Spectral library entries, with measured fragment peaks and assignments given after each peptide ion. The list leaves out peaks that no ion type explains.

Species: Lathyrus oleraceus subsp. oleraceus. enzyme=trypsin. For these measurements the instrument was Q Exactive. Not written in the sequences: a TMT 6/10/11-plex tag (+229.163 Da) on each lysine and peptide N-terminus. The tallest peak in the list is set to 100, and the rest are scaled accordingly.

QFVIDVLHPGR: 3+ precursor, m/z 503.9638
110.072 / 56 Imm-H
112.087 / 2 Imm-R-NH3
120.081 / 18 Imm-F
155.082 / 4 int PG
158.092 / 6 y1-NH3+
175.119 / 34 y1+
185.165 / 2 int VI-CO
187.107 / 3 int DV-CO
201.123 / 1 int ID-CO
213.160 / 1 int VI
215.103 / 2 int DV
215.114 / 5 y2-NH3+
223.155 / 4 int LH-CO
229.118 / 4 int ID
230.170 / 22 intact tag
232.140 / 8 y2+
235.119 / 10 int HP
251.150 / 8 int LH
290.171 / 1 y5++
292.140 / 2 int HPG
311.182 / 5 y3-H2O+
312.166 / 23 y3-NH3+
328.186 / 2 int VID
329.193 / 79 y3+
330.233 / 15 a1+
350.218 / 4 int VLH
358.228 / 65 b1+
448.242 / 8 y4-H2O+
449.223 / 4 y4-NH3+
465.244 / 4 int DVLH
466.252 / 40 y4+
477.302 / 18 a2+
576.371 / 20 a3+
579.336 / 21 y5+
587.338 / 1 b3-NH3+
604.366 / 65 b3+
678.403 / 13 y6+
689.454 / 1 a4+
717.451 / 12 b4+
776.406 / 1 y7-NH3+
793.432 / 15 y7+
832.476 / 100 b5+
903.549 / 2 a6+
906.516 / 5 y8+
931.548 / 8 b6+
Confidence in the match: secure

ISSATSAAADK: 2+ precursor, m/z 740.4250
230.170 / 100 intact tag
260.124 / 1 int SAT
301.151 / 1 int SAAA
315.259 / 22 a1+
329.147 / 1 int AAAD
331.160 / 1 int ATSA
343.254 / 21 b1+
359.248 / 1 y1-NH3+
376.275 / 54 y1+
402.292 / 3 a2+
430.286 / 14 b2+
489.324 / 6 a3+
491.303 / 10 y2+
499.307 / 5 b3-H2O+
517.318 / 13 b3+
560.360 / 6 a4+
562.339 / 10 y3+
570.343 / 2 b4-H2O+
588.355 / 15 b4+
633.377 / 12 y4+
661.408 / 4 a5+
671.392 / 2 b5-H2O+
689.402 / 11 b5+
704.412 / 7 y5+
748.439 / 5 a6+
758.425 / 6 b6-H2O+
776.436 / 12 b6+
791.445 / 7 y6+
819.479 / 3 a7+
829.460 / 3 b7-H2O+
847.472 / 15 b7+
874.482 / 2 y7-H2O+
892.494 / 7 y7+
918.509 / 11 b8+
963.529 / 3 y8+
989.545 / 5 b9+
1050.563 / 3 y9+
1104.574 / 13 b10+
1137.595 / 10 y10+
1479.841 / 46 precursor+
Confidence in the match: secure

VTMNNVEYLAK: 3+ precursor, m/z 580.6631
136.076 / 48 Imm-Y
230.170 / 57 intact tag
301.244 / 10 a1+
329.238 / 26 b1+
376.275 / 50 y1+
412.275 / 6 b2-H2O+
430.286 / 48 b2+
447.313 / 87 y2+
533.332 / 4 a3+
543.317 / 3 b3-H2O+
560.397 / 31 y3+
561.327 / 31 b3+
647.375 / 11 a4+
675.369 / 71 b4+
723.459 / 18 y4+
761.418 / 21 a5+
772.389 / 12 b5-NH3+
789.412 / 100 b5+
834.492 / 3 y5-H2O+
852.501 / 12 y5+
860.487 / 7 a6+
888.481 / 13 b6+
989.531 / 4 a7+
1017.522 / 20 b7+
Confidence in the match: secure

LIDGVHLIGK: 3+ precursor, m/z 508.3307
110.072 / 100 Imm-H
223.155 / 7 int HL-CO
230.170 / 40 intact tag
251.150 / 5 int HL
294.157 / 3 int GVH
315.259 / 10 a1+
343.254 / 19 b1+
376.276 / 16 y1+
428.345 / 2 a2+
433.297 / 45 y2+
456.338 / 9 b2+
546.381 / 48 y3+
571.366 / 35 b3+
628.387 / 79 b4+
659.466 / 20 y4+
699.461 / 41 a5+
727.455 / 62 b5+
864.517 / 15 b6+
Confidence in the match: secure

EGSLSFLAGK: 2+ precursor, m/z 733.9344
120.081 / 6 Imm-F
230.170 / 100 intact tag
331.218 / 17 a1+
348.192 / 3 int LSF
359.213 / 23 b1+
376.276 / 19 y1+
416.234 / 11 b2+
433.298 / 30 y2+
475.272 / 21 a3+
503.267 / 35 b3+
504.334 / 32 y3+
588.356 / 18 a4+
598.337 / 3 b4-H2O+
616.353 / 19 b4+
617.419 / 18 y4+
675.388 / 5 a5+
685.372 / 14 b5-H2O+
703.383 / 46 b5+
764.489 / 5 y5+
822.458 / 18 a6+
832.440 / 14 b6-H2O+
850.451 / 36 b6+
851.521 / 15 y6+
935.541 / 5 a7+
963.540 / 24 b7+
1034.572 / 9 b8+
1466.864 / 70 precursor+
Confidence in the match: secure